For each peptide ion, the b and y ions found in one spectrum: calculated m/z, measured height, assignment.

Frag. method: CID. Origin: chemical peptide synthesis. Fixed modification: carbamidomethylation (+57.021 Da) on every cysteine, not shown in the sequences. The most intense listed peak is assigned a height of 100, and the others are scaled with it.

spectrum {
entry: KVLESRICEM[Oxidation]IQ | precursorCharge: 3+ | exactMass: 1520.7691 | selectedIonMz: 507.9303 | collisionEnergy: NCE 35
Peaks
147.076 ... 5 = y1
260.160 ... 3 = y2
470.297 ... 1 = b4
493.776 ... 3 = b8^2
558.298 ... 5 = b9^2
631.815 ... 28 = b10^2
688.357 ... 100 = b11^2
696.269 ... 9 = y5
697.344 ... 2 = y11^2
}

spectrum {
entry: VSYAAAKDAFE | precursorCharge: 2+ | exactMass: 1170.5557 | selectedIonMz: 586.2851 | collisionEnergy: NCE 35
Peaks
187.108 ... 6 = b2
295.129 ... 46 = y2
340.666 ... 9 = y6^2
350.171 ... 12 = b3
366.166 ... 2 = y3
376.185 ... 5 = y7^2
421.208 ... 32 = b4
439.224 ... 7 = b9^2
481.193 ... 11 = y4
492.245 ... 30 = b5
493.235 ... 67 = y9^2
512.759 ... 33 = b10^2
536.751 ... 6 = y10^2
563.282 ... 35 = b6
609.288 ... 45 = y5
680.325 ... 92 = y6
691.377 ... 11 = b7
751.362 ... 98 = y7
806.404 ... 8 = b8
822.399 ... 41 = y8
877.441 ... 75 = b9
985.463 ... 27 = y9
1024.510 ... 100 = b10
1072.495 ... 5 = y10
}

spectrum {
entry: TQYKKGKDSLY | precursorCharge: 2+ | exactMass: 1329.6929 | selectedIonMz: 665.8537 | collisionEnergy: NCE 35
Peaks
230.114 ... 15 = b2
295.165 ... 2 = y2
382.197 ... 2 = y3
393.177 ... 8 = b3
417.745 ... 2 = b7^2
475.259 ... 5 = b8^2
497.224 ... 1 = y4
518.775 ... 6 = b9^2
521.272 ... 2 = b4
551.301 ... 12 = y9^2
575.317 ... 100 = b10^2
615.330 ... 2 = y10^2
625.319 ... 4 = y5
649.367 ... 8 = b5
682.341 ... 14 = y6
706.388 ... 2 = b6
810.436 ... 22 = y7
834.483 ... 7 = b7
938.531 ... 14 = y8
949.510 ... 10 = b8
1036.542 ... 3 = b9
1101.594 ... 20 = y9
}

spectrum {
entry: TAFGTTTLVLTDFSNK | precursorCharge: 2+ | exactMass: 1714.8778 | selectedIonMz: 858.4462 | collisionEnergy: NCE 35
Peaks
261.156 ... 8 = y2
320.160 ... 5 = b3
348.188 ... 16 = y3
377.182 ... 4 = b4
462.245 ... 9 = y8^2
478.230 ... 8 = b5
495.256 ... 21 = y4
518.787 ... 5 = y9^2
569.311 ... 11 = y10^2
579.277 ... 11 = b6
610.283 ... 45 = y5
619.835 ... 5 = y11^2
670.359 ... 32 = y12^2
680.325 ... 16 = b7
698.870 ... 11 = y13^2
711.331 ... 92 = y6
772.404 ... 49 = y14^2
793.409 ... 37 = b8
807.922 ... 29 = y15^2
824.415 ... 100 = y7
892.477 ... 16 = b9
923.483 ... 89 = y8
1005.562 ... 28 = b10
1036.567 ... 32 = y9
1106.609 ... 12 = b11
1137.615 ... 25 = y10
1221.636 ... 8 = b12
1238.663 ... 21 = y11
1339.710 ... 9 = y12
1368.705 ... 11 = b13
1396.732 ... 15 = y13
1455.737 ... 9 = b14
1543.800 ... 9 = y14
1569.780 ... 10 = b15
}